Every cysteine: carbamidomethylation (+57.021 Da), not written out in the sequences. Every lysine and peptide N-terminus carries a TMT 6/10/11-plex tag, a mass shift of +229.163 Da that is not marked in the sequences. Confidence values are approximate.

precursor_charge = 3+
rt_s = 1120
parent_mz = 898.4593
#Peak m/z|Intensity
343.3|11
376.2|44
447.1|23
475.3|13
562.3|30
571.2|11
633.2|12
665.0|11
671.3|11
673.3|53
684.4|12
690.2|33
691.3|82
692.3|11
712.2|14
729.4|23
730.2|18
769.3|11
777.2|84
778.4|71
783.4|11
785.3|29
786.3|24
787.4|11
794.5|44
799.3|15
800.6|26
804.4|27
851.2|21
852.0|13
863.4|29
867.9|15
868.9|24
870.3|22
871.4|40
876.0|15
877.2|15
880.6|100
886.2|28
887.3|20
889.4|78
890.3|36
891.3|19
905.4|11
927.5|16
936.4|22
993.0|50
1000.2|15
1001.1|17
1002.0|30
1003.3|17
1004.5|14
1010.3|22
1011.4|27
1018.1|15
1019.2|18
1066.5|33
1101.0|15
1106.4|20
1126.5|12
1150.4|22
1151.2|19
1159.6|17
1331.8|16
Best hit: LSSCHECLELENSTIESVK
Confidence: 0.99
Calculated monoisotopic mass: 2692.3454 Da; Precursor mass error: +4.0 ppm; Bonds covered: 10 of 18; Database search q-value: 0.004; Organism: Homo sapiens; Cleavage: one end was not made by the enzyme
What each peak is: 376.2 [y1 +K] | 475.3 [y2 +V] | 562.3 [y3 +S] | 691.3 [y4 +E] | 804.4 [y5 +I] | 905.4 [y6 +T] | 876.0 [y13++] | 343.3 [b1 +L] | 794.5 [b11++] | 851.2 [b12++ +N] | 1002.0 [b15++ +STI] | 1066.5 [b16++ +E] | 1159.6 [b18++ +SV] | 785.3 [b11-H2O++] | 936.4 [b14-H2O++] | 993.0 [b15-H2O++] | 1101.0 [b17-H2O++] | 1150.4 [b18-H2O++] | 692.3 [y4 isotope]

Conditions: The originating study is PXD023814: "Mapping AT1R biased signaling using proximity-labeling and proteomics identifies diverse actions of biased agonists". The sample originates from Homo sapiens. Sample conditions: material: cells (streptavidin-enriched proximity-labeled proteins); genotype: doxycycline-inducible AT1R-APEX overexpression; extract: biotin-streptavidin enrichment; method: TMT multiplexed labeling, Orbitrap. Protease for the digest: trypsin. The spectra were recorded with CID fragmentation. Fragment tolerance: 0.5 m/z.